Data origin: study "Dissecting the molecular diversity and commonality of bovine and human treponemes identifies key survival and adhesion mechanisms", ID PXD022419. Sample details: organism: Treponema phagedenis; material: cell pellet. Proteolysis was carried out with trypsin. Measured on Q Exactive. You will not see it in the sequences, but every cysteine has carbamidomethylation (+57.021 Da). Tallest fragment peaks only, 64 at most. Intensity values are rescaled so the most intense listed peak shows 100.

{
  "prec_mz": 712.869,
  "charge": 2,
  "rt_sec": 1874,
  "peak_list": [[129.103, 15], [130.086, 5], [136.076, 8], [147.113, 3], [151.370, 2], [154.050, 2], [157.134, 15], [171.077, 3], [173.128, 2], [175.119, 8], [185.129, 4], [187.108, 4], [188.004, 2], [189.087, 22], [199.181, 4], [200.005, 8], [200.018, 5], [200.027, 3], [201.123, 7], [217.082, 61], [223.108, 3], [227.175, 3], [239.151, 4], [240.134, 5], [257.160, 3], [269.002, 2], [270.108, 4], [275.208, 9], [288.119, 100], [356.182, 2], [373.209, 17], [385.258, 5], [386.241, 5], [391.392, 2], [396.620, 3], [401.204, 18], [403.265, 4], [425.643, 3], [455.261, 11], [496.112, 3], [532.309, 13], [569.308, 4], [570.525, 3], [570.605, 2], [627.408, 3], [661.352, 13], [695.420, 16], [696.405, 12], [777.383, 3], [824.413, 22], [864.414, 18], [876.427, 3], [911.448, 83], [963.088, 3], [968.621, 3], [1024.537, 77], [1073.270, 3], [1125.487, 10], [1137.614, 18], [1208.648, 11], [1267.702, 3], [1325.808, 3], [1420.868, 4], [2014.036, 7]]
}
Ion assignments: [(147.113, "y1+"), (275.208, "y2+"), (403.265, "y3+"), (532.309, "y4+"), (661.352, "y5+"), (824.413, "y6+"), (911.448, "y7+"), (1024.537, "y8+"), (1137.614, "y9+"), (569.308, "y9++"), (1208.648, "y10+"), (217.082, "b2+"), (288.119, "b3+"), (401.204, "b4+"), (129.103, "y1-H2O+"), (130.086, "y1-NH3+"), (385.258, "y3-H2O+"), (386.241, "y3-NH3+"), (270.108, "b3-H2O+"), (189.087, "a2+"), (373.209, "a4+"), (157.134, "int AI-CO"), (173.128, "int LS-CO"), (185.129, "int AI"), (199.181, "int IL-CO"), (201.123, "int LS"), (227.175, "int IL"), (257.160, "int QK"), (136.076, "Y immonium")]
Call: SEAILSYEEQKK
Conf.: very strong
PTMs: none; Explained intensity: 76%; Cleavages seen: 10 of 11; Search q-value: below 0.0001; Precursor neutral mass: 1423.723 Da